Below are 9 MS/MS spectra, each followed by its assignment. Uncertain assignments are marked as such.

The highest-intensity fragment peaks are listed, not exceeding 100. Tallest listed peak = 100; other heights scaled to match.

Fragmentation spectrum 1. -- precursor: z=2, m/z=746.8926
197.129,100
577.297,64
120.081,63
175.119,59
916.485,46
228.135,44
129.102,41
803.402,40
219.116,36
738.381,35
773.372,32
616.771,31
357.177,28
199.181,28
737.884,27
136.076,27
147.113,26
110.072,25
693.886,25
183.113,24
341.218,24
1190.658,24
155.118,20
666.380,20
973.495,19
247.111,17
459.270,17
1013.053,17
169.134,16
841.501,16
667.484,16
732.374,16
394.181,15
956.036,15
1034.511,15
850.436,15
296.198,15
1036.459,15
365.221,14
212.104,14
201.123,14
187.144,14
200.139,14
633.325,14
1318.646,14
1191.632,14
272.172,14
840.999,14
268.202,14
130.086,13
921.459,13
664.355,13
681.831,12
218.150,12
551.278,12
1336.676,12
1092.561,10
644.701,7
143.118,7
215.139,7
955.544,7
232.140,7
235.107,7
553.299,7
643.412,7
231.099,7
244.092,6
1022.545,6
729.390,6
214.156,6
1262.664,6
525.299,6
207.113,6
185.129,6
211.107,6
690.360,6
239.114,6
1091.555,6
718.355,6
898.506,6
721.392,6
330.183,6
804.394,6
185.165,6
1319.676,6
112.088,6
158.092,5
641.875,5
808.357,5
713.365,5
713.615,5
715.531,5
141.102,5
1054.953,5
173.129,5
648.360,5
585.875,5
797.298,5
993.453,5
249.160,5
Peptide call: LNLVDLAGSENIGR with a sodium ion in place of a proton (+21.982 Da) (unlocalised) (prob. 90%)
Source protein: Kinesin-like protein KIF11 (KIF11, P52732)
Marked peaks: y1+ (175.12), y2+ (232.14), y4+ (459.27), y7+ (732.37), y8+ (803.40), y9+ (916.49), y12++ (633.33), b2+ (228.14), b3+ (341.22), b5+ (577.30), b10+ (1034.51), b13+ (1318.65), y1-NH3+ (158.09), y10-NH3+ (1036.46), y13-NH3++ (681.83), b2-NH3+ (211.11), a2+ (200.14), p-H2O++ (737.88), p-NH3++ (738.38), internal-ENI (357.18), Imm-R-NH3 (112.09)

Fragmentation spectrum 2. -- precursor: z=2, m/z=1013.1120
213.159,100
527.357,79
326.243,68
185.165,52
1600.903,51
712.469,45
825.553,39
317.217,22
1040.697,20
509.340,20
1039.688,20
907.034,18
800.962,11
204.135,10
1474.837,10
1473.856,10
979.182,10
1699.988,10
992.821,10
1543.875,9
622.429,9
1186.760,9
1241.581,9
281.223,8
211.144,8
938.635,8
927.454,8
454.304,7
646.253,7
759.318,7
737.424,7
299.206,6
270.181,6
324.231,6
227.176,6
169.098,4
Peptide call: VLLVGAD[Carbamidomethyl]NFTLLGKPLLGK (prob. 70%)
Marked peaks: y2+ (204.14), y3+ (317.22), y5+ (527.36), y7+ (712.47), y8+ (825.55), y9+ (938.64), y10+ (1039.69), y11+ (1186.76), y14+ (1543.88), y15+ (1600.90), y15++ (800.96), y16+ (1699.99), y17++ (907.03), b2+ (213.16), b3+ (326.24), y3-H2O+ (299.21), a2+ (185.17), internal-PL (211.14), internal-LL (227.18), internal-LVG (270.18), internal-PLL (324.23), y10+ iso1 (1040.70)

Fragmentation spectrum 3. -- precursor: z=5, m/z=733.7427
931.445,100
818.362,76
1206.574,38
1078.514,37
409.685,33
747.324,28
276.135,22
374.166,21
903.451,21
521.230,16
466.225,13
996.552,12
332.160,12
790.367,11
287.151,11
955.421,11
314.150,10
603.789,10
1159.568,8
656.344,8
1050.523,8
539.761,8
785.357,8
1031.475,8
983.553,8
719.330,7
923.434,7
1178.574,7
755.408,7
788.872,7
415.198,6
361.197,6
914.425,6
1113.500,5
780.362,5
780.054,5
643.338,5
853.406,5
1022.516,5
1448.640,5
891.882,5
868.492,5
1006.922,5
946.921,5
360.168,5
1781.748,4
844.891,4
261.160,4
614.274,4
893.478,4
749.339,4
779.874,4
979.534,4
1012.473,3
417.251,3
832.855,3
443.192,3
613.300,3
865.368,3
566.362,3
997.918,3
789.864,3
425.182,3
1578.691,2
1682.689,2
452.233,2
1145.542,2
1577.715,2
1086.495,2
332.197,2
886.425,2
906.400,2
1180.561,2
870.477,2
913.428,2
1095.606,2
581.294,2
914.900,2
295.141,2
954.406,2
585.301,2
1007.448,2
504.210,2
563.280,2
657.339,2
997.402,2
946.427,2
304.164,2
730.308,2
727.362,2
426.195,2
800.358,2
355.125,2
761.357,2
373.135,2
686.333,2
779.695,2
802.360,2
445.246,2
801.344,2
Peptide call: [Carbamidomethyl]-FRC[Carbamidomethyl]PEALFQPC[Carbamidomethyl]FLGMESC[Carbamidomethyl]GIHETTFNSIMK (prob. 40%)
Marked peaks: b2+ (361.20), b3+ (521.23), b5+ (747.32), b5++ (374.17), b6+ (818.36), b6++ (409.69), b7+ (931.45), b7++ (466.23), b8+ (1078.51), b8++ (539.76), b9+ (1206.57), b9++ (603.79), b6-H2O+ (800.36), b7-H2O+ (913.43), b7-NH3+ (914.43), b13-H2O++ (853.41), a5+ (719.33), a6+ (790.37), a7+ (903.45), a8+ (1050.52), a9+ (1178.57), internal-LF (261.16), internal-FQ (276.14), internal-ALF (332.20)

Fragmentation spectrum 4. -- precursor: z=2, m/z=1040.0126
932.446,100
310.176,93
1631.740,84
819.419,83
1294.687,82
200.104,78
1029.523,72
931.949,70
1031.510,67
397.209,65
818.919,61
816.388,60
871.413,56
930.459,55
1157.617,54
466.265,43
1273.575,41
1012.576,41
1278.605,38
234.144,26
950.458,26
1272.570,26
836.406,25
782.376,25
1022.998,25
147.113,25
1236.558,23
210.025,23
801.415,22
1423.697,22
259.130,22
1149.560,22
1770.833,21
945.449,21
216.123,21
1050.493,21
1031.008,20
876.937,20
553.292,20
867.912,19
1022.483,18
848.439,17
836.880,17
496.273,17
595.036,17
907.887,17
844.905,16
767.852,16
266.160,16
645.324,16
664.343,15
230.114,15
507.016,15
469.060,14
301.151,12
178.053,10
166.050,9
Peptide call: AQQN[Deamidated]NVEHKVETFSGVYK (prob. 85%); else AQQNN[Deamidated]VEHKVETFSGVYK (prob. 5%); else AQQ[Deamidated]NNVEHKVETFSGVYK (prob. 5%)
The peaks do not settle the modification site.
Chemical formula: C91H139N25O31 | Share of listed intensity explained: 55% | Source protein: Small ribosomal subunit protein eS7 (RPS7, P62081) | Order taken from the database: A1-Q2, Q3-N4, N5-V6, T12-F13, G15-V16
Marked peaks (top candidate): y1+ (147.11), y2+ (310.18), y4+ (466.27), y5+ (553.29), y7+ (801.42), y8+ (930.46), y9+ (1029.52), y10+ (1157.62), y11+ (1294.69), y12+ (1423.70), y14++ (818.92), b2+ (200.10), b9+ (1050.49), b10+ (1149.56), b11+ (1278.61), y15-NH3++ (867.91), y16-NH3++ (931.95), p-H2O++ (1031.01), p-NH3++ (1031.51), internal-HK (266.16), y14++ iso1 (819.42), y16-NH3++ iso1 (932.45)

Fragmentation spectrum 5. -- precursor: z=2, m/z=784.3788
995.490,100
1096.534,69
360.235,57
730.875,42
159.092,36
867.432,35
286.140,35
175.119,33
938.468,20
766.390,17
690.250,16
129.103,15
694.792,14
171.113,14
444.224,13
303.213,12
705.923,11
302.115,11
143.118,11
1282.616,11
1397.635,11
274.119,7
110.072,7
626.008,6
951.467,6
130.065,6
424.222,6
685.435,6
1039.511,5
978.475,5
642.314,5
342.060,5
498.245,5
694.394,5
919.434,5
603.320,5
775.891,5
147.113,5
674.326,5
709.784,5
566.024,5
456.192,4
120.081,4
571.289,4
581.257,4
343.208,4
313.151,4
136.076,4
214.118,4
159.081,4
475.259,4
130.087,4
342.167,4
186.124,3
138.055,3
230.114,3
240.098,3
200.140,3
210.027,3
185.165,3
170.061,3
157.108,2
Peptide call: VADWTGATYQDK[Carbamidomethyl]R (prob. 70%)
Marked peaks: y1+ (175.12), y2+ (360.24), y3+ (475.26), y4+ (603.32), y5+ (766.39), y6+ (867.43), y7+ (938.47), y8+ (995.49), y8++ (498.25), y9+ (1096.53), y10+ (1282.62), y11+ (1397.64), b2+ (171.11), b3+ (286.14), y1-H2O+ (157.11), y2-NH3+ (343.21), a2+ (143.12), internal-TGA (230.11), internal-DW-CO (274.12), internal-DW (302.12), Imm-Y (136.08), Imm-W (159.09)

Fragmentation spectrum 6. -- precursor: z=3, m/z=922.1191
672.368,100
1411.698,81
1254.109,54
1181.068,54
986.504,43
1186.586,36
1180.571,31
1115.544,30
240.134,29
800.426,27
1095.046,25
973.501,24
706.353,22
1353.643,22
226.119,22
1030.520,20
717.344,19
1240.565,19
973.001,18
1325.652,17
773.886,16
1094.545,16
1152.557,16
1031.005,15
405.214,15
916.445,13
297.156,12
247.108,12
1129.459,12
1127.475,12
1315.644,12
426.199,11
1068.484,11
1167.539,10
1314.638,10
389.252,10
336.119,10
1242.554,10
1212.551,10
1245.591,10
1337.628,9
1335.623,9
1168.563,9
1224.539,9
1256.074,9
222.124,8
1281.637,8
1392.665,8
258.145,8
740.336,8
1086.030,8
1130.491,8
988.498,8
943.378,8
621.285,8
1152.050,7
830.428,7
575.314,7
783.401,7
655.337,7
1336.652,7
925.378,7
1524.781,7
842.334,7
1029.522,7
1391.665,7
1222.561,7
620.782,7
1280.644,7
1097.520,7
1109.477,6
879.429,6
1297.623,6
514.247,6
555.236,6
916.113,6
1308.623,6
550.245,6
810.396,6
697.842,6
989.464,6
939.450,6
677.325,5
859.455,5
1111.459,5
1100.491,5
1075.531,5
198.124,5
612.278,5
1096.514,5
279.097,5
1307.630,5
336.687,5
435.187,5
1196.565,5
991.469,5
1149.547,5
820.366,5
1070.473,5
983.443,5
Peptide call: EKFGDQDVWILPQAEWQPGETLR plus a sodium ion in place of a proton (+21.982 Da), site not determined (prob. 90%)
Source protein: Large ribosomal subunit protein mL46 (MRPL46, Q9H2W6)
Marked peaks: y3+ (389.25), y5+ (575.31), y6+ (672.37), y6++ (336.69), y7+ (800.43), y8+ (986.50), y9+ (1115.54), y10+ (1186.59), y11+ (1314.64), y12+ (1411.70), y12++ (706.35), y13+ (1524.78), y17++ (1030.52), y18++ (1094.55), y19++ (1152.05), y20++ (1180.57), y21++ (1254.11), b2+ (258.15), b3+ (405.21), b7+ (842.33), b9+ (1127.48), b10+ (1240.57), b10++ (620.78), b11+ (1353.64), b11++ (677.33), y6-NH3+ (655.34), y7-NH3+ (783.40), y10-H2O+ (1168.56), y11-NH3+ (1297.62), y12-NH3++ (697.84), y18-NH3++ (1086.03), y21-NH3++ (1245.59), b2-H2O+ (240.13), b9-H2O+ (1109.48), b9-H2O++ (555.24), b10-H2O+ (1222.56), b10-NH3++ (612.28), b11-H2O+ (1335.62), b12-NH3++ (717.34), a11+ (1325.65), p-H2O+++ (916.11), p-NH3+++ (916.45), internal-PQ-CO (198.12), internal-PQ (226.12), internal-PQA (297.16), internal-PQAE (426.20), internal-PQAEWQ (740.34), b10++ iso1 (621.29), y18++ iso1 (1095.05), y19++ iso1 (1152.56), y20++ iso1 (1181.07), y11+ iso1 (1315.64)

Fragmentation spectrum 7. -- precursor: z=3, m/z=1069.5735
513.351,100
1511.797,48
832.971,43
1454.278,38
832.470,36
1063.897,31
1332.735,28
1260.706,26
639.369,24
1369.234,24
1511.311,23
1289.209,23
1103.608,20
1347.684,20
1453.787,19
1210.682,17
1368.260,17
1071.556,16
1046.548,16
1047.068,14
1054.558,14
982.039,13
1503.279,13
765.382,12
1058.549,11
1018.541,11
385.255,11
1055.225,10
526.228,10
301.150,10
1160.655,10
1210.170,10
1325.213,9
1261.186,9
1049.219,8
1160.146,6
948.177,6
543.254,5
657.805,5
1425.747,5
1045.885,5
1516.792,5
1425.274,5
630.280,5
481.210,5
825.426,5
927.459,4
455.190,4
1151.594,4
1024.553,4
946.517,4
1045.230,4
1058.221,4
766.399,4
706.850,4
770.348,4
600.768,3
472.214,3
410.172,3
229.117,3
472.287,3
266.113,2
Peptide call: [Carbamidomethyl]-KDGNASGTTLLEALDC[Carbamidomethyl]ILPPTRPTDKPLR (prob. 45%); else K[Carbamidomethyl]DGNASGTTLLEALDC[Carbamidomethyl]ILPPTRPTDKPLR (prob. 35%); else KD[Carbamidomethyl]GNASGTTLLEALDC[Carbamidomethyl]ILPPTRPTDKPLR (prob. 5%)
The peaks do not settle the modification site.
Marked peaks (top candidate): y3+ (385.26), y4+ (513.35), y11++ (639.37), y14++ (832.47), y16++ (946.52), y17++ (982.04), y18++ (1046.55), y21++ (1210.17), y22++ (1260.71), y23++ (1289.21), y24++ (1332.74), y25++ (1368.26), y26++ (1425.27), y27++ (1453.79), y28++ (1511.31), b2+ (301.15), b4+ (472.21), b5+ (543.25), b6+ (630.28), b25++ (1347.68), b28++ (1516.79), b4-NH3+ (455.19), b5-NH3+ (526.23), b8-H2O+ (770.35), p-NH3+++ (1063.90), internal-LD (229.12), y14++ iso1 (832.97), y27++ iso1 (1454.28)

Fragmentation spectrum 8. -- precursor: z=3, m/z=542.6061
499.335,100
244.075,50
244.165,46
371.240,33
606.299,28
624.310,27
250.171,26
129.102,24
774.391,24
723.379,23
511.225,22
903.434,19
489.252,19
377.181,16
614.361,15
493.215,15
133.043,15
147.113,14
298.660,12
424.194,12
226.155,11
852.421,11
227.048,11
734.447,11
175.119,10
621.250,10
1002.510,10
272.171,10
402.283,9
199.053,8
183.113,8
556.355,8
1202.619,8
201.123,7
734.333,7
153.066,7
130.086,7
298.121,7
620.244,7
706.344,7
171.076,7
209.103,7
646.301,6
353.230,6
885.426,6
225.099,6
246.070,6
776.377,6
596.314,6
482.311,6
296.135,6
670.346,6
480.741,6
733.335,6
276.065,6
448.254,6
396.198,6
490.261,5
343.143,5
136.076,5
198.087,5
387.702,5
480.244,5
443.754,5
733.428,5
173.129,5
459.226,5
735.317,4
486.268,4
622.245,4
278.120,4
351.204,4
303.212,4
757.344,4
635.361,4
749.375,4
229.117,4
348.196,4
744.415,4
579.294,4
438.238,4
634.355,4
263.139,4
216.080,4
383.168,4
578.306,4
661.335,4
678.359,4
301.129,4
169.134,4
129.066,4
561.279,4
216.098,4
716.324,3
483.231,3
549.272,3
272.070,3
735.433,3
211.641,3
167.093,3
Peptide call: [Carbamidomethyl]-ASAHSIVEC[Carbamidomethyl]DPVRK (prob. 90%)
Chemical formula: C67H112N22O23S | Share of listed intensity explained: 53% | Source protein: Kinesin-like protein KIF11 (KIF11, P52732) | Order taken from the database: none
Marked peaks: y1+ (147.11), y2+ (303.21), y3+ (402.28), y4+ (499.34), y4++ (250.17), y5+ (614.36), y6+ (774.39), y6++ (387.70), y7+ (903.43), y8+ (1002.51), y10+ (1202.62), y11++ (670.35), y13++ (749.38), b1+ (129.07), b2+ (216.10), b4+ (424.19), b5+ (511.23), b6+ (624.31), b7+ (723.38), b8+ (852.42), y1-H2O+ (129.10), y1-NH3+ (130.09), y4-NH3+ (482.31), y7-H2O+ (885.43), y11-H2O++ (661.34), b2-H2O+ (198.09), b5-H2O+ (493.22), b6-H2O+ (606.30), a4+ (396.20), a5+ (483.23), a6+ (596.31), internal-SI-CO (173.13), internal-SI-H2O (183.11), internal-SI (201.12), internal-AH (209.10), internal-HS (225.10), internal-VE (229.12), internal-C[Carbamidomethyl]D (276.07), internal-SAH (296.14), internal-PVR (353.23), internal-SAHS (383.17), Imm-C(cam) (133.04)

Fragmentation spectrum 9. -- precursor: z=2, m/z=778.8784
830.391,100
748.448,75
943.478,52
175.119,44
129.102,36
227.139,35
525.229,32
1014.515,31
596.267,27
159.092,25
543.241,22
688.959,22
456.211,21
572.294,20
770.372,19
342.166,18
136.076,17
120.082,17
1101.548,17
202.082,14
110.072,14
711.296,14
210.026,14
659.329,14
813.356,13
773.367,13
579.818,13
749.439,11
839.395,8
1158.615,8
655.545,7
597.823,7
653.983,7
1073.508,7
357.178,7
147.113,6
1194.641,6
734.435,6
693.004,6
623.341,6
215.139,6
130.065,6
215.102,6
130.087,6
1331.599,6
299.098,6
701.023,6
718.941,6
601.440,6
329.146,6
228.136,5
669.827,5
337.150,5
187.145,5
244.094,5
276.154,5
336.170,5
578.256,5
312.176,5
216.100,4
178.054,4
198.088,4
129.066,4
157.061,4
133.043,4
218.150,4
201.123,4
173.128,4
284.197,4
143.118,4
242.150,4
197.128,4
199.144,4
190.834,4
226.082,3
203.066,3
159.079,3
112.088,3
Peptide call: [Formyl]-VVDNSALGNSPYHR (prob. 90%)
Chemical formula: C66H101N21O23 | Share of listed intensity explained: 55% | Source protein: Large ribosomal subunit protein uL14m (MRPL14, Q6P1L8) | Order taken from the database: V1-V2, P11-Y12
Marked peaks: y1+ (175.12), y2+ (312.18), y4+ (572.29), y5+ (659.33), y6+ (773.37), y7+ (830.39), y8+ (943.48), y9+ (1014.52), y10+ (1101.55), b2+ (227.14), b3+ (342.17), b4+ (456.21), b5+ (543.24), y7-NH3+ (813.36), b5-H2O+ (525.23), b6-H2O+ (596.27), a2+ (199.14), p-NH3++ (770.37), internal-NS (202.08), internal-VD (215.10), internal-ALG (242.15), internal-VDN (329.15), Imm-H (110.07), Imm-R-NH3 (112.09), Imm-Y (136.08)

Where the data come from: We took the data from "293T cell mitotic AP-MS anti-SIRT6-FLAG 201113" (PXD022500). The origin of the sample is Homo sapiens. Experimental condition: strain: HEK293T; material: cells; treatment: paclitaxel (mitotic arrest); time: mitosis; medium: DMEM with 10% fetal bovine serum; extract: anti-FLAG immunoprecipitation, in-gel digest. Peptides were produced with trypsin as the protease. The spectra come from Q Exactive HF, and fragmentation was by HCD.